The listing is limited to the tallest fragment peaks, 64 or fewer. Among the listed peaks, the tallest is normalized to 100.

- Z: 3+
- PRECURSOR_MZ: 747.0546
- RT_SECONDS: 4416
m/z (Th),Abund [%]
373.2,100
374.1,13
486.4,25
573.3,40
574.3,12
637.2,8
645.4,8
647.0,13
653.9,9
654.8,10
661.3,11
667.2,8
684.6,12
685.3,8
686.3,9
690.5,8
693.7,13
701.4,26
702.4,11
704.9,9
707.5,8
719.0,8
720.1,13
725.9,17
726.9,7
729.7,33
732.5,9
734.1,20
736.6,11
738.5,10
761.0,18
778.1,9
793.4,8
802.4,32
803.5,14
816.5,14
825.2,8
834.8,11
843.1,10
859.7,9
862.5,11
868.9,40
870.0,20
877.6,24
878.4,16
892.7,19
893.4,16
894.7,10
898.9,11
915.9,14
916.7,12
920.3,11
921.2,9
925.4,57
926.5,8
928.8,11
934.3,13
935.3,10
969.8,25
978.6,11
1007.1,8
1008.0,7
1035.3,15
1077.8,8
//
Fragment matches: y3 (373.2), y5 (573.3), y7 (802.4), y6 (701.4), y4 (486.4), b16++ (877.6), y15++ (892.7), b14-H2O++ (761.0), y18++ (1035.3), y7 isotope (803.5), b8 (816.5), b17++ (934.3), y3 isotope (374.1), y6 isotope (702.4), y17++ (978.6), y13++ (778.1), b7 (685.3)
What it could be:
1) AVITATQMM[+15.9949]ETMITQSLPTR - toss-up
2) AVITATQMMETM[+15.9949]ITQSLPTR - long shot
3) AVITATQM[+15.9949]METMITQSLPTR - long shot
The fragments leave the site open.
Measured neutral mass: 2238.142 Da

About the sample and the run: For digestion, trypsin was used. Spectra were recorded on Orbitrap Fusion using CID fragmentation. Fragment tolerance: 0.5 m/z.